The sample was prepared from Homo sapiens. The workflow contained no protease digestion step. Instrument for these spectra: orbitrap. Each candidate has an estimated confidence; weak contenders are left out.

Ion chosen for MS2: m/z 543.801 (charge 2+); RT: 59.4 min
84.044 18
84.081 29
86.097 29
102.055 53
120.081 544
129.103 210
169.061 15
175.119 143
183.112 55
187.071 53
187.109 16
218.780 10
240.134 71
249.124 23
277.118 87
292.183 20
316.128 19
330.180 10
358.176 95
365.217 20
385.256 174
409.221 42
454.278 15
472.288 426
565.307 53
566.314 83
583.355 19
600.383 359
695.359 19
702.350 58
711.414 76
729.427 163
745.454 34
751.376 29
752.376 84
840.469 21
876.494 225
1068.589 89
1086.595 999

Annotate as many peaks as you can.
84.04  a1
84.08  imm(K-NH3)
86.10  imm(L/I)
102.06  imm(E)
120.08  imm(F)
175.12  y1
183.11  a2
249.12  internal FE-CO
277.12  internal FE
292.18  y5-NH3++
330.18  a3
358.18  b3
365.22  y6++
385.26  y3
454.28  y4-H2O
472.29  y4
583.36  y5-NH3
600.38  y5
702.35  b6
711.41  y6-H2O
729.43  y6
876.49  y7
1086.60  prec

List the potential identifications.
1) [-17.0265]-QVFEKSPLR (99%)